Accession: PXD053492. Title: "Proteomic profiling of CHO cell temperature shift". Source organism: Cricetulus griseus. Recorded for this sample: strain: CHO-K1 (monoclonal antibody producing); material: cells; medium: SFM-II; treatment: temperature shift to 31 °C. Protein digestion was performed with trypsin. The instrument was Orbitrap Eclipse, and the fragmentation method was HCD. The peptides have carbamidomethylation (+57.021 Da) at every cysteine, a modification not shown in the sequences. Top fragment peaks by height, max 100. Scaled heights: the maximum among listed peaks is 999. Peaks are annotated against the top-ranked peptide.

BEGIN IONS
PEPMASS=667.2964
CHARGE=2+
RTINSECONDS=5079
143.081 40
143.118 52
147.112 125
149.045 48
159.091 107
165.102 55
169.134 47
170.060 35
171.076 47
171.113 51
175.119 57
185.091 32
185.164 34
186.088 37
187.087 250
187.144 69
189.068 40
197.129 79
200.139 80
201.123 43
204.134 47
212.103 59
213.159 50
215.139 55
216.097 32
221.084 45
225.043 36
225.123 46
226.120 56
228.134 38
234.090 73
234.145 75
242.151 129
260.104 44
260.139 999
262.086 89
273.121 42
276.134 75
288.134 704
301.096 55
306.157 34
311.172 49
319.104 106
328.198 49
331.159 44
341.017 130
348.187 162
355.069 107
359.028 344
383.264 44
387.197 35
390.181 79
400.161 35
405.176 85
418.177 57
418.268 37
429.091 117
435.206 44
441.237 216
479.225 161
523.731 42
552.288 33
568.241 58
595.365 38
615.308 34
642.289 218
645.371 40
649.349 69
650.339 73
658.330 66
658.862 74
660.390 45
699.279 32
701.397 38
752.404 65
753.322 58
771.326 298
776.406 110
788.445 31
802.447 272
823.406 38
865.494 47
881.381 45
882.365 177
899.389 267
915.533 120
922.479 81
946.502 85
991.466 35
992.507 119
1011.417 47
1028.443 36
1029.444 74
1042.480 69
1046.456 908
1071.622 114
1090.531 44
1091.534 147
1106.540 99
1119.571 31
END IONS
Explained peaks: y1 +K 147.112 | y2 +S 234.145 | y3 +N 348.187 | y4 +M 479.225 | y5 +Y 642.289 | y6 +E 771.326 | y7 +Q 899.389 | y8 +F 1046.456 | y8^2+ 523.731 | b2 +TW 288.134 | b3 +F 435.206 | y3-17 331.159 | y6-18 753.322 | y7-18 881.381 | y7-17 882.365 | y8-18 1028.443 | a2 260.139 | int. FQ 276.134 | int. FQE 405.176 | int. FQEY 568.241 | imm. W 159.091
First choice: TWFQEYMNSK (very strong, 99%)
Chemical formula: C61H84N14O18S
Precursor mass error: -2.0 ppm
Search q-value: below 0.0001